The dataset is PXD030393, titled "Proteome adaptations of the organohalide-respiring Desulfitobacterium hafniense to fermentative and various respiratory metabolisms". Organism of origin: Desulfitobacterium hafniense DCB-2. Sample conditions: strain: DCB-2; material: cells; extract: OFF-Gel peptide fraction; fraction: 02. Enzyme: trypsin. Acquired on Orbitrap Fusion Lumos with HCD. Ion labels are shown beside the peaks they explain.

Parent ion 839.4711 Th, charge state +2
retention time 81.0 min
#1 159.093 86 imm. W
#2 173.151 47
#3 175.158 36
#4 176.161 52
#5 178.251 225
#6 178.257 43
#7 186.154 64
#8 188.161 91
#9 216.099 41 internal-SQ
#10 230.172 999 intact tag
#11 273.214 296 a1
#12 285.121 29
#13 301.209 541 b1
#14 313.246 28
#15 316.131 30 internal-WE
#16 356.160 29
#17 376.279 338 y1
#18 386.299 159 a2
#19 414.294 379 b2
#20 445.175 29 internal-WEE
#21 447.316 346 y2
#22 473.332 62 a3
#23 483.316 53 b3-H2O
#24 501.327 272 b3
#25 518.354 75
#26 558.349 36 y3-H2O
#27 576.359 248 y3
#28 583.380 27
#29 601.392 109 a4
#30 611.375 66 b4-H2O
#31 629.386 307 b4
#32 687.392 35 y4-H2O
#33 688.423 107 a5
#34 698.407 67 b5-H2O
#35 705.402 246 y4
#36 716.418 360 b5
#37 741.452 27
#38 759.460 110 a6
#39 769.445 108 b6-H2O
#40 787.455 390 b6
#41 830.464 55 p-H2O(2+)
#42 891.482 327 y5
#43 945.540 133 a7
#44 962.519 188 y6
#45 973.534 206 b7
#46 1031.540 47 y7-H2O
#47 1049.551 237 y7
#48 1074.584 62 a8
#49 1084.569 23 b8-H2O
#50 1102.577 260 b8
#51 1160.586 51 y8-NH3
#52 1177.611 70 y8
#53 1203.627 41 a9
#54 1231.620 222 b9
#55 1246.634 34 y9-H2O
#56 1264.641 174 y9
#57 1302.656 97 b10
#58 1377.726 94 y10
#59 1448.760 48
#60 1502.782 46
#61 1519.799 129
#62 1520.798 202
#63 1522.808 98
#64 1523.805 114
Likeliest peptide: (tmt)-ALSQSAWEEAK(tmt), 0.99
Modifications: a TMT 6/10/11-plex tag on the N-terminus and a TMT 6/10/11-plex tag on K11
Precursor mass error: +8.2 ppm
Matched intensity: 85%
Backbone bonds with an ion: 10 of 10
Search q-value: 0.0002
Protein: Metal-dependent carboxypeptidase (Dhaf_2889, B8FXJ3)
Location: 112-122
Protein's organism: Desulfitobacterium hafniense
Measured neutral mass: 1676.928 Da